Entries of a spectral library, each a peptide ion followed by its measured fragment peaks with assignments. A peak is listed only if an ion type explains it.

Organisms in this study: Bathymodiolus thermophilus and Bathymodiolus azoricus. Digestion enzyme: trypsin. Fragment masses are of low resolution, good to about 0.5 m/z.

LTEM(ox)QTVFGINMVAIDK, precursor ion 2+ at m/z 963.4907
m/z:1107.63; rel_int:1.000; ann:y10
m/z:1108.61; rel_int:0.408; ann:y10 M+1
m/z:790.55; rel_int:0.298; ann:y7
m/z:1206.74; rel_int:0.186; ann:y11
m/z:446.39; rel_int:0.182; ann:y4
m/z:954.86; rel_int:0.147; ann:precursor-H2O++
m/z:1307.73; rel_int:0.141; ann:y12
m/z:1207.74; rel_int:0.131; ann:y11 M+1
m/z:801.42; rel_int:0.124; ann:b7-H2O
m/z:791.52; rel_int:0.122; ann:y7 M+1
m/z:819.52; rel_int:0.118; ann:b7
m/z:1118.62; rel_int:0.100; ann:b10-H2O
m/z:856.84; rel_int:0.092; ann:y15++
m/z:948.58; rel_int:0.084; ann:b8-H2O
m/z:903.51; rel_int:0.080; ann:y8
m/z:1136.66; rel_int:0.073; ann:b10
m/z:1646.86; rel_int:0.069; ann:b15-H2O
m/z:1551.94; rel_int:0.049; ann:b14
m/z:473.37; rel_int:0.047; ann:b4-H2O
m/z:720.53; rel_int:0.041; ann:b6
m/z:1463.71; rel_int:0.039; ann:b13-NH3
Certainty: very high, 99%

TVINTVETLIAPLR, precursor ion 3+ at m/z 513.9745
m/z:569.50; rel_int:1.000; ann:y5
m/z:486.42; rel_int:0.803; ann:b9++
m/z:477.36; rel_int:0.543; ann:b9-H2O++
m/z:456.42; rel_int:0.499; ann:y4
m/z:385.52; rel_int:0.444; ann:y3
m/z:682.52; rel_int:0.277; ann:y6
m/z:578.53; rel_int:0.273; ann:b11++
m/z:971.59; rel_int:0.190; ann:b9
m/z:542.83; rel_int:0.184; ann:b10++
m/z:506.43; rel_int:0.175; ann:y9++
m/z:457.45; rel_int:0.114; ann:y4 M+1
m/z:285.36; rel_int:0.096; ann:y5++
m/z:613.98; rel_int:0.077; ann:y11++
m/z:858.57; rel_int:0.071; ann:b8
m/z:783.63; rel_int:0.067; ann:y7
m/z:720.07; rel_int:0.065; ann:y13++
m/z:201.31; rel_int:0.059; ann:b2
m/z:894.69; rel_int:0.055; ann:y8-H2O
Certainty: very high, 99%

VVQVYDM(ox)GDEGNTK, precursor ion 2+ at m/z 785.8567
m/z:1145.47; rel_int:1.000; ann:y10
m/z:687.01; rel_int:0.846; ann:y12++
m/z:678.02; rel_int:0.735; ann:y12-H2O++
m/z:982.41; rel_int:0.692; ann:y9
m/z:776.96; rel_int:0.646; ann:precursor-H2O++
m/z:1244.57; rel_int:0.521; ann:y11
m/z:1146.45; rel_int:0.464; ann:y10 M+1
m/z:720.37; rel_int:0.356; ann:y7
m/z:327.39; rel_int:0.335; ann:b3
m/z:426.34; rel_int:0.294; ann:b4
m/z:983.39; rel_int:0.290; ann:y9 M+1
m/z:867.43; rel_int:0.264; ann:y8
m/z:1245.56; rel_int:0.255; ann:y11 M+1
m/z:589.34; rel_int:0.200; ann:b5
m/z:851.40; rel_int:0.191; ann:b7
m/z:704.45; rel_int:0.144; ann:b6
m/z:548.29; rel_int:0.139; ann:y5
m/z:736.51; rel_int:0.137; ann:y13++
m/z:1323.61; rel_int:0.135; ann:b12
m/z:1152.55; rel_int:0.120; ann:b10
m/z:1023.48; rel_int:0.115; ann:b9
m/z:721.34; rel_int:0.107; ann:y7 M+1
m/z:419.34; rel_int:0.100; ann:y4
m/z:1128.41; rel_int:0.096; ann:y10-NH3
m/z:868.40; rel_int:0.088; ann:y8 M+1
m/z:852.36; rel_int:0.074; ann:b7 M+1
m/z:1372.64; rel_int:0.072; ann:y12
m/z:1127.56; rel_int:0.070; ann:y10-H2O
m/z:663.42; rel_int:0.064; ann:y6
m/z:1153.64; rel_int:0.062; ann:b10 M+1
m/z:1209.56; rel_int:0.051; ann:b11
m/z:702.40; rel_int:0.045; ann:y7-H2O
m/z:964.50; rel_int:0.040; ann:y9-H2O
m/z:1355.57; rel_int:0.040; ann:y12-NH3
m/z:1373.68; rel_int:0.038; ann:y12 M+1
m/z:530.37; rel_int:0.037; ann:y5-H2O
m/z:1024.56; rel_int:0.036; ann:b9 M+1
m/z:248.30; rel_int:0.035; ann:y2
m/z:398.38; rel_int:0.035; ann:a4
m/z:1356.64; rel_int:0.030; ann:y12-NH3 M+1
m/z:1324.71; rel_int:0.029; ann:b12 M+1
m/z:561.45; rel_int:0.028; ann:a5
m/z:1424.58; rel_int:0.028; ann:b13
m/z:420.29; rel_int:0.026; ann:y4 M+1
m/z:590.38; rel_int:0.025; ann:b5 M+1
m/z:646.41; rel_int:0.024; ann:y6-NH3
m/z:622.86; rel_int:0.023; ann:y11++
m/z:849.47; rel_int:0.023; ann:y8-H2O
m/z:427.23; rel_int:0.021; ann:b4 M+1
Certainty: very high, 99%

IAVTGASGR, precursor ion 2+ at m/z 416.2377
m/z:407.40; rel_int:1.000; ann:precursor-H2O++
m/z:447.32; rel_int:0.308; ann:y5
m/z:647.45; rel_int:0.272; ann:y7
m/z:548.37; rel_int:0.254; ann:y6
m/z:385.34; rel_int:0.191; ann:b4
m/z:157.22; rel_int:0.140; ann:a2 or y1-H2O
m/z:175.15; rel_int:0.127; ann:y1
m/z:324.40; rel_int:0.120; ann:y7++
m/z:549.36; rel_int:0.112; ann:y6 M+1
m/z:185.17; rel_int:0.097; ann:b2
m/z:284.33; rel_int:0.084; ann:b3
m/z:648.36; rel_int:0.069; ann:y7 M+1
m/z:367.37; rel_int:0.041; ann:b4-H2O
Certainty: high, 95%

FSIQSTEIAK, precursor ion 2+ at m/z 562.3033
m/z:776.60; rel_int:1.000; ann:y7
m/z:648.40; rel_int:0.537; ann:y6
m/z:889.60; rel_int:0.439; ann:y8
m/z:445.32; rel_int:0.342; ann:y8++
m/z:331.43; rel_int:0.317; ann:y3
m/z:777.46; rel_int:0.293; ann:y7 M+1
m/z:207.15; rel_int:0.268; ann:a2
m/z:976.40; rel_int:0.220; ann:y9
m/z:235.25; rel_int:0.195; ann:b2
m/z:476.33; rel_int:0.171; ann:b4
m/z:977.65; rel_int:0.171; ann:b9
m/z:330.18; rel_int:0.146; ann:b3-H2O
m/z:201.34; rel_int:0.098; ann:y2-NH3
m/z:646.46; rel_int:0.073; ann:b6-H2O
Certainty: very high, 99%